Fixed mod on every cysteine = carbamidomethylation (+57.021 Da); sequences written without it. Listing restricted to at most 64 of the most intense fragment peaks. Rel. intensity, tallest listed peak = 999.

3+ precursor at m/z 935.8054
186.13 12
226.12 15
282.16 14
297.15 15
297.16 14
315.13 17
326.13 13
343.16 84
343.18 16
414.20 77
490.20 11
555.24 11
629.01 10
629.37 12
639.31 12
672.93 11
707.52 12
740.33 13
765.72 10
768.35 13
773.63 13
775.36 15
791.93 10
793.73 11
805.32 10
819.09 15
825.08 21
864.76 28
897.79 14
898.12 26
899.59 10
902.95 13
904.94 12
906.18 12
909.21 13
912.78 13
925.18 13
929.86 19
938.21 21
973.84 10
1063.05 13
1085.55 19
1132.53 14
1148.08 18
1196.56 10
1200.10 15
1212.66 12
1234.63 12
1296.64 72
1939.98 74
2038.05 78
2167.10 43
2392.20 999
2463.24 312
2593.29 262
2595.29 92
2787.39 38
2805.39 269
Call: NVEAPQEVIDELETTFRFNDAVIR [90%]
Calculated monoisotopic mass: 2804.3981 Da
Bonds covered: 7 of 23
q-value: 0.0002
Source protein: Small ribosomal subunit protein bS6 (rpsF, P0A4D1)
Position in protein: 63-86
Species: Escherichia coli
Residues the ladder does not order: V8-R24
Fragment ions:
2038.05 y17
2167.10 y18
1148.08 y19 2+
2392.20 y20
2463.24 y21
1296.64 y22 2+
864.76 y22 3+
897.79 y23 3+
343.16 b3
414.20 b4
639.31 b6
768.35 b7
904.94 y15-NH3 2+
326.13 b3-NH3
2805.39 parent
226.12 internal PQ
297.15 internal APQ
898.12 y23 3+ M+1

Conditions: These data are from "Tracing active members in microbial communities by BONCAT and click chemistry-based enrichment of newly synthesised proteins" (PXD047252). The study covers Saccharomyces cerevisiae and Escherichia coli str. K-12 substr. W3110. The study develops a workflow to enrich newly synthesised proteins labelled by BONCAT (azidohomoalanine) using click chemistry and streptavidin affinity capture for metaproteomics. It was tested on a mixture of AHA-labelled E. coli shifted from glucose to lactose and unlabelled yeast. It was then applied to a laboratory biogas reactor community shifted from glucose to ethanol. Recorded for this sample: extract: newly synthesised protein eluate (amino acid-blocked streptavidin beads). Enzymatic digestion was performed using trypsin. Acquisition was done on Bruker Daltonics timsTOF series.